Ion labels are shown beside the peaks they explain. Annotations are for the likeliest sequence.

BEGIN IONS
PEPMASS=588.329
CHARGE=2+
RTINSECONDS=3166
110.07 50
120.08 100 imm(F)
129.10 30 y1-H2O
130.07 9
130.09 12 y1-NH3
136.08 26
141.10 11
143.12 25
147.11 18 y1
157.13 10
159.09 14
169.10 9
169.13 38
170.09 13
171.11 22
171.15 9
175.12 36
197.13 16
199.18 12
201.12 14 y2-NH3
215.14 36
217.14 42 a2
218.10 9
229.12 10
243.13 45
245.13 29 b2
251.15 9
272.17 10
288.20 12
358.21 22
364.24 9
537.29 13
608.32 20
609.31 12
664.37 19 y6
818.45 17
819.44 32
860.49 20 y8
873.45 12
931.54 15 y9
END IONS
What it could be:
1. IMAPVFADLAK (confidence 90%)
Molecular formula: C55H90N12O14S
Matched intensity: 34%
Backbone bonds with an ion: 4 of 10
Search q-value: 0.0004
Organism: Triticum aestivum
Order not shown by the fragments: I1-M2, P4-V5, F6-A10

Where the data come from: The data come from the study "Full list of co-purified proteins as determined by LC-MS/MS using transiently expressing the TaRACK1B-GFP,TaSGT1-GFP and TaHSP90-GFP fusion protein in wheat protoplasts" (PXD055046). Material from Triticum aestivum was analysed. Recorded for this sample: material: protoplasts; genotype: transient expression of TaSGT1-GFP; treatment: bait TaSGT1-GFP; time: 16 h after transfection; extract: immunoprecipitation eluate. Protease used: trypsin. The fragmentation method was HCD.